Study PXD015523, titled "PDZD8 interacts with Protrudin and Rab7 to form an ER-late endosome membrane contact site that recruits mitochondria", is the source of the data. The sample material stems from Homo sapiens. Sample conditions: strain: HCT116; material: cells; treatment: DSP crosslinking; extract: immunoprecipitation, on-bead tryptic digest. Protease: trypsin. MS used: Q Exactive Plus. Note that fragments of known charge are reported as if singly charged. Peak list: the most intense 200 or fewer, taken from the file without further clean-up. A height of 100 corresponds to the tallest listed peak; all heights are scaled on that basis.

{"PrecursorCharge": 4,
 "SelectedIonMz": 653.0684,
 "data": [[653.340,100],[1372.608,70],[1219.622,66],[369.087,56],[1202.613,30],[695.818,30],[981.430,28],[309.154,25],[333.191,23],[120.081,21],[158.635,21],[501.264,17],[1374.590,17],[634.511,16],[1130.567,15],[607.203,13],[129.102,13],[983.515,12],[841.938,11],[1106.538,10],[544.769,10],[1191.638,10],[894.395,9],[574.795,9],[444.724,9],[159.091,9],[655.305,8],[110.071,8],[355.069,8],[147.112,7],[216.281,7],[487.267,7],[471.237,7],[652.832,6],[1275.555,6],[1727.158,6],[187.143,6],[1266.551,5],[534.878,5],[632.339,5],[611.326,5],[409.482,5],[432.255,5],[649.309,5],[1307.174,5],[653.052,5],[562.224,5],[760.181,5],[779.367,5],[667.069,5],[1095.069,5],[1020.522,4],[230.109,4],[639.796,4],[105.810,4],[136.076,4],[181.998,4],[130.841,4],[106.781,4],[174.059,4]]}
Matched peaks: 1372.608 y12-H2O, 1219.622 b10, 1202.613 b10-NH3, 695.818 y12 2+, 981.430 y8, 309.154 int(PPN), 333.191 y2, 120.081 immonium F, 501.264 b8 2+, 1130.567 b9-H2O, 129.102 y1-H2O, 983.515 b8-H2O, 894.395 y7, 574.795 b9 2+, 444.724 b7 2+, 159.091 immonium W, 110.071 immonium H, 147.112 y1, 1275.555 y11-H2O, 632.339 y5, 432.255 y3, 779.367 y6
Candidate: HKFM[Oxidation]VQTIFAPPNTSDM[Oxidation]EAVWK (99%)
Modified residues: oxidation on M4 and oxidation on M17
Calculated mass: 2608.2454 Da
Precursor mass error: -0.4 ppm
Cleavages seen: 11 of 21
Source protein: Vesicle-associated membrane protein-associated protein A (VAPA, Q9P0L0)
Residues: 93-114
Organism: Homo sapiens
Stretches of unproven order: H1-T7, P11-T14, E18-A19